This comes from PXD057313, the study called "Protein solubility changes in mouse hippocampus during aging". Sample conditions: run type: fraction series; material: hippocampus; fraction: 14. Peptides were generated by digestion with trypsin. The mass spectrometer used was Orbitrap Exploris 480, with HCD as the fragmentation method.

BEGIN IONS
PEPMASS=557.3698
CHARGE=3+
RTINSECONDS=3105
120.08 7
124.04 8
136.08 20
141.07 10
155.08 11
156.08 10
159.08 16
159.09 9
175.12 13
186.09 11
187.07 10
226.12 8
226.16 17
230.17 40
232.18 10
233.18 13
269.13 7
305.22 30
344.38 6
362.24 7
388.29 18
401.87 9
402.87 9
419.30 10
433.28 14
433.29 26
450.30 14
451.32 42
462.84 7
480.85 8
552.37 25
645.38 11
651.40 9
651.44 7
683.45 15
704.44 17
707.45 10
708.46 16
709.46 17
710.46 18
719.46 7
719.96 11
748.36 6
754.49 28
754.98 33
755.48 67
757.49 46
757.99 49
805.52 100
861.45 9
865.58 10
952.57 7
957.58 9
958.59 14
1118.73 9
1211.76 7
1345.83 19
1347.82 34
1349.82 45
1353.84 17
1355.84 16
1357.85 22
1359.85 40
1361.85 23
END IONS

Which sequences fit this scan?
(+304.21)-GAK(+304.21)PGVTK(+304.21), confident

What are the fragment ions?
- y5, 805.52
- y1, 451.32
- tag ion, 305.22
- b3^2, 433.29
- y2, 552.37
- y4, 708.46
- b2, 433.28
- b3, 865.58
- b6, 1118.73
- b1, 362.24
- y3, 651.44

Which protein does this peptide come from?
DNA-directed RNA polymerase II subunit RPB2 (Polr2b, Q8CFI7), residues 325 to 332.

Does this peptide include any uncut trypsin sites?
None present.

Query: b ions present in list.
b1, b2, b3 and b6.

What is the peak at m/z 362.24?
The identity of the m/z 362.24 peak is b1: the first residue (G), charge 1+.